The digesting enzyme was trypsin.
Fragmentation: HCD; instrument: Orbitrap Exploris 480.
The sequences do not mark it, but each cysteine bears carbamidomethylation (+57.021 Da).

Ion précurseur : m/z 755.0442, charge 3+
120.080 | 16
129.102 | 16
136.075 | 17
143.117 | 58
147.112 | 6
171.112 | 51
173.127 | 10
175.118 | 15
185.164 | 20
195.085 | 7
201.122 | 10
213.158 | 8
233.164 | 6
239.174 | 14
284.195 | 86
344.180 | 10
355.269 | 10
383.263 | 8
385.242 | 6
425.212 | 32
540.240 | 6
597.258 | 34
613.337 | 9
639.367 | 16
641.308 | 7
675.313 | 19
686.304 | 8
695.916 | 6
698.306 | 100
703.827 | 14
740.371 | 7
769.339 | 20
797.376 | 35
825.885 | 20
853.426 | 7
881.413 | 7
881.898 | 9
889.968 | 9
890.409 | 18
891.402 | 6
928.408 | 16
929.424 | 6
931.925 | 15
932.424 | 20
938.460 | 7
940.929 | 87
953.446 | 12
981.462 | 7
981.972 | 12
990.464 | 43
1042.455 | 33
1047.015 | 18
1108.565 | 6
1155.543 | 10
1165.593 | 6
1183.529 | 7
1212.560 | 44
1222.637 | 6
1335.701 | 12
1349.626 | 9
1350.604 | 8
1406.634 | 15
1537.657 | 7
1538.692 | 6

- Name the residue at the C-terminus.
  Arginine, symbol R.

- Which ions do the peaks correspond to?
  y1 +R: 175.118
y3 +YS: 425.212
y4 +D: 540.240
y5 +G: 597.258
y6 +T: 698.306
y7 +V: 797.376
y8 +M: 928.408
y9 +N: 1042.455
y10 +L: 1155.543
y11 +G: 1212.560
y12 +H: 1349.626
y12^2: 675.313
y13 +G: 1406.634
y13^2: 703.827
y14^2 +M: 769.339
y15^2 +L: 825.885
y16^2 +E: 890.409
y17^2 +T: 940.929
y18^2 +V: 990.464
y19^2 +L: 1047.015
b2 +GL: 171.112
b3 +L: 284.195
b4 +V: 383.263
b11: 1108.565
b13 +LN: 1335.701
y16-NH3^2: 881.898
y17-H2O^2: 931.925
y17-NH3^2: 932.424
y18-H2O^2: 981.462
a2: 143.117
a4: 355.269
VT-CO internal: 173.127
LV-CO internal: 185.164
GH internal: 195.085
VT internal: 201.122
LV internal: 213.158
TEL internal: 344.180
immonium Y: 136.075
y18-H2O^2 M+1: 981.972

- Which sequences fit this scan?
    GLLVTELMGHGLNMVTGDYSR	almost certain, 99%